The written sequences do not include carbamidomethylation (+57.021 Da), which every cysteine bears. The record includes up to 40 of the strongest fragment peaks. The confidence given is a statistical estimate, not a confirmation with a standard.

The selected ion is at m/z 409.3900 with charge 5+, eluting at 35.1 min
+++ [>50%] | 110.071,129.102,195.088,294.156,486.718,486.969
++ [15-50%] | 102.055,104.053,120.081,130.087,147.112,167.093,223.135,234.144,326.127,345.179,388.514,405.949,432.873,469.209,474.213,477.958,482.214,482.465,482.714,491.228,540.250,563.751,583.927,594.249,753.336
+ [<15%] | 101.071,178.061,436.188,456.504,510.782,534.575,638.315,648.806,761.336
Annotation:
- 101.071: Imm-Q
- 102.055: Imm-E
- 104.053: Imm-M
- 110.071: Imm-H
- 120.081: Imm-F
- 129.102: a2
- 130.087: y1-NH3
- 147.112: y1
- 167.093: int GH-CO
- 195.088: int GH
- 234.144: y2
- 294.156: b3
- 326.127: int GHM
- 345.179: y3-H2O
- 469.209: b13+++
- 474.213: y8++
- 540.250: y14+++
- 583.927: y15+++
- 594.249: y10-H2O++
- 638.315: y5
- 753.336: y6
- 761.336: y13++
Interpretation: VGHMPSTKEEGHDFQESK
Assignment confidence: 90%
Formula: C86H131N25O31S
Error: -1.3 ppm
Bond coverage: 8 of 17
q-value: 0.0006
Termini: one end was not made by the enzyme
Order not shown by the fragments: V1-H3, S6-E10, G11-H12, F14-E16

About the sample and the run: Sample conditions: material: tempeh; extract: SDS lysate, S-Trap tryptic peptides. Proteins were cut into peptides with trypsin. Fragment spectra were generated by HCD and measured on Orbitrap Exploris 480.